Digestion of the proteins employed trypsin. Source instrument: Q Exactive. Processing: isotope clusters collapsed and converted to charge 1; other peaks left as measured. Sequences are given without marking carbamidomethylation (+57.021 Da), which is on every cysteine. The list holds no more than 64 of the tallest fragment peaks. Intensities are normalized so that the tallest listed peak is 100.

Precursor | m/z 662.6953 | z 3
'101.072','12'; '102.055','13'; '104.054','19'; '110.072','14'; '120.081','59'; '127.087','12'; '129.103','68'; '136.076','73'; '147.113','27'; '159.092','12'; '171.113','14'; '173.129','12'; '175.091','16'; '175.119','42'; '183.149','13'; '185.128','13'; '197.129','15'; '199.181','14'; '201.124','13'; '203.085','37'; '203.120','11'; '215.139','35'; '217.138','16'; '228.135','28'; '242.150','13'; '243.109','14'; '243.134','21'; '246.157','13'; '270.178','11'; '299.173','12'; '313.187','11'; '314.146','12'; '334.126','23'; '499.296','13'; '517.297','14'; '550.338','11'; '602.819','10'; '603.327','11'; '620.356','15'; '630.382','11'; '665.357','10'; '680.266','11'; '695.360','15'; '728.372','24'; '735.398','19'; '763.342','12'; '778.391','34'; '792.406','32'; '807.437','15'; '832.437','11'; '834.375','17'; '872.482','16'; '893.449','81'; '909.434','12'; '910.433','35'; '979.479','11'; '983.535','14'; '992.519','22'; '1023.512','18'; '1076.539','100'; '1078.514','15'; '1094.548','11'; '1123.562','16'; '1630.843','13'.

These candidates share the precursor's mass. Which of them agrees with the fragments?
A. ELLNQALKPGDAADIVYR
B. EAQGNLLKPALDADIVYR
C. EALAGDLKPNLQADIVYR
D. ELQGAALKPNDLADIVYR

A fits best.

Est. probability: 0.99
Peak annotations: imm(Q) (101.072), a1 (102.055), imm(Y) (136.076), y1 (175.119), a2 (215.139), b2 (243.134), int(QAL) (313.187), int(NQA) (314.146), y4 (550.338), y11(2+) (602.819), y5 (665.357), y7 (807.437), y16(2+) (872.482), y9 (979.479), y10 (1076.539), y15 (1630.843)